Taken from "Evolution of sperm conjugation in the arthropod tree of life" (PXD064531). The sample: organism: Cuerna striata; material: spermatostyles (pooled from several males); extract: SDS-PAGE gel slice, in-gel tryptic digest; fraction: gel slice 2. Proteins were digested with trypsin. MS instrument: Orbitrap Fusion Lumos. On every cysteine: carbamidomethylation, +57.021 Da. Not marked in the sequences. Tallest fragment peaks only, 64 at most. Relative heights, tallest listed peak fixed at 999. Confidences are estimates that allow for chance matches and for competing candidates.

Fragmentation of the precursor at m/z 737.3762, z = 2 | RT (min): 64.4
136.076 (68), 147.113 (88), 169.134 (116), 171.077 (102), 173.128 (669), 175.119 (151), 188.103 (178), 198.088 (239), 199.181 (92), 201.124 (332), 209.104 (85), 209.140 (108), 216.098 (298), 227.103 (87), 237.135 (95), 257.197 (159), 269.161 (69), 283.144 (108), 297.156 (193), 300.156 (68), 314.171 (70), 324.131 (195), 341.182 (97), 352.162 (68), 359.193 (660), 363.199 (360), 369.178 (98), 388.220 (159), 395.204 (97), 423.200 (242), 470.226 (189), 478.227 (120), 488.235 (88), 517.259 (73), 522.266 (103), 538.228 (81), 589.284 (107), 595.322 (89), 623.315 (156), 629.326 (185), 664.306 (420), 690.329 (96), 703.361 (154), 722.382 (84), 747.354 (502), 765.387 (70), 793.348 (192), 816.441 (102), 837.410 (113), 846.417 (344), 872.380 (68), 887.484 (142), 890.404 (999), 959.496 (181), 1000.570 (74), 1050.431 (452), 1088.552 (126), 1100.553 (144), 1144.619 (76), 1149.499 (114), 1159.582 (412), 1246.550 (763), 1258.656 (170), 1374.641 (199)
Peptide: NTVAELVGTTEPDK
Certainty: secure, 99%
Calculated monoisotopic mass: 1472.7359 Da
Mass error: +1.4 ppm
Matched intensity: 34%
Peak identities:
y1 147.113
a2 188.103
b2-H2O 198.088
b2 216.098
b3-H2O 297.156
internal VAE 300.156
internal AEL 314.171
y3-H2O 341.182
y3 359.193
b4-NH3 369.178
y4-H2O 470.226
y4 488.235
y5 589.284
y6 690.329
y7 747.354
y8 846.417
y9 959.496
y10 1088.552
y11 1159.582
y12 1258.656